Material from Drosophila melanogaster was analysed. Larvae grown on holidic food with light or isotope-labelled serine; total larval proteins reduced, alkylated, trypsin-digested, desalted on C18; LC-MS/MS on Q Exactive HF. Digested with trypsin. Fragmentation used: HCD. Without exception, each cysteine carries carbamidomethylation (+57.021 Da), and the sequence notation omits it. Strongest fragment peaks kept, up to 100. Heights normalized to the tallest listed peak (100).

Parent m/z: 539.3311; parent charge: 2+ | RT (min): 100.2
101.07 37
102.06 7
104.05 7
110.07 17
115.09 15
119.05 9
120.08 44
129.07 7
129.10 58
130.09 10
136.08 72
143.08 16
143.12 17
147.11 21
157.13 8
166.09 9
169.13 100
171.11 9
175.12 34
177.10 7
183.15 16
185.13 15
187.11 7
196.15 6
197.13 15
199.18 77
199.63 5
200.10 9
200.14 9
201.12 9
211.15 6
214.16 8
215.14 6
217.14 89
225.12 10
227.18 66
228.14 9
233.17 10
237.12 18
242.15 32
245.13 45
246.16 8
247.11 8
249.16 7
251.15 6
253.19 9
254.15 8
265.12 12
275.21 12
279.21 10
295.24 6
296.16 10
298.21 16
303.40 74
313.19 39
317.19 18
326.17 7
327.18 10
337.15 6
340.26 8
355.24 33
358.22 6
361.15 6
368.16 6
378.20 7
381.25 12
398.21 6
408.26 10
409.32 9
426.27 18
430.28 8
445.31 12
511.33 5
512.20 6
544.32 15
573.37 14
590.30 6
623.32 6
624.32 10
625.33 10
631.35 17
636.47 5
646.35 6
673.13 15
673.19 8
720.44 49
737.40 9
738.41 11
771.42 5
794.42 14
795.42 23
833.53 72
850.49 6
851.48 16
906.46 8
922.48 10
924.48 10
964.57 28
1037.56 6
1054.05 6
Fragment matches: 147.11 is y(1), 275.21 is y(2), 445.31 is y(4), 573.37 is y(5), 720.44 is y(6), 833.53 is y(7), 964.57 is y(8), 245.13 is b(2), 358.22 is b(3), 129.10 is y(1)-H2O, 130.09 is y(1)-NH3, 217.14 is a(2), 101.07 is Q immonium, 104.05 is M immonium, 120.08 is F immonium
Best candidate: LMLFQGLKK
Conf.: 0.99
PTMs: none
Molecular formula: C51H88N12O11S
Calculated monoisotopic mass: 1076.6416 Da
Mass error: +5.6 ppm
Intensity explained: 28%
Bond coverage: 7 of 8
Species: Drosophila melanogaster
Measured neutral mass: 1076.648 Da
Order not fixed by the main ion series: G6-L7
Looks chimeric with: AAGITYIQYSNIAAR/3 at m/z 537.96, with 143.08 is b(2), 175.12 is y(1), 200.10 is b(3), 246.16 is y(2), 313.19 is b(4), 317.19 is y(3), 430.28 is y(4), 544.32 is y(5), 631.35 is y(6), 794.42 is y(7), 922.48 is y(8)